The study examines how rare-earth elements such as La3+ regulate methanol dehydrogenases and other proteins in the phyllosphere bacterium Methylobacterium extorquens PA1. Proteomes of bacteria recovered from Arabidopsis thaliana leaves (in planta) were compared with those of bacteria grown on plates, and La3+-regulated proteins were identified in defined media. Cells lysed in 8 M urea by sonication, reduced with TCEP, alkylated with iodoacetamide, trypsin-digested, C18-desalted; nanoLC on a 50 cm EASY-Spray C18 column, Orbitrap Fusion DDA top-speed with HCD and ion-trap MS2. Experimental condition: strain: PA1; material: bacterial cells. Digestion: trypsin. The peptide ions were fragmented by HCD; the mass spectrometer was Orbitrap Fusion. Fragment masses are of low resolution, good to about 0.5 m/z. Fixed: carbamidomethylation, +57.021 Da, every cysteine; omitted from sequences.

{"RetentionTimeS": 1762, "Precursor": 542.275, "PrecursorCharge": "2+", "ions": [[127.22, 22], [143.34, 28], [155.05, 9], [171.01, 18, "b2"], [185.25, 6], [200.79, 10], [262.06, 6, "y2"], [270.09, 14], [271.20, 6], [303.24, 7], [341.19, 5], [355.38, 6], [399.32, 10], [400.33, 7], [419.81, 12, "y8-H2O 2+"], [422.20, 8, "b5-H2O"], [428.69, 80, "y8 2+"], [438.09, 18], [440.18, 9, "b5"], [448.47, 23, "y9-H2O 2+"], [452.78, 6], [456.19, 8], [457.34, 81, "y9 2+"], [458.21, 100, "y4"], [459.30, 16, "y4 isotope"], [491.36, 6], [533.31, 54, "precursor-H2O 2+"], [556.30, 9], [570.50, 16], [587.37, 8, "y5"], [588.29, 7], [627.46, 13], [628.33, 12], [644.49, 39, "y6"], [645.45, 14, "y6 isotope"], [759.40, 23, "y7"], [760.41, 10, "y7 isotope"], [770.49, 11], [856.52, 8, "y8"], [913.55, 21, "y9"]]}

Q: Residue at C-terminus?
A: Arginine, R.

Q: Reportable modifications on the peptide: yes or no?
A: The answer is no.

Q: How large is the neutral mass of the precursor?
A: By the relation M = (m/z − 1.00728) × 2, M is 1082.535 Da.

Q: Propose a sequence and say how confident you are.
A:
1. GLGPDGEPVSR 99%

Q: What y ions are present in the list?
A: y2, y4, y5, y6, y7, y8 and y9.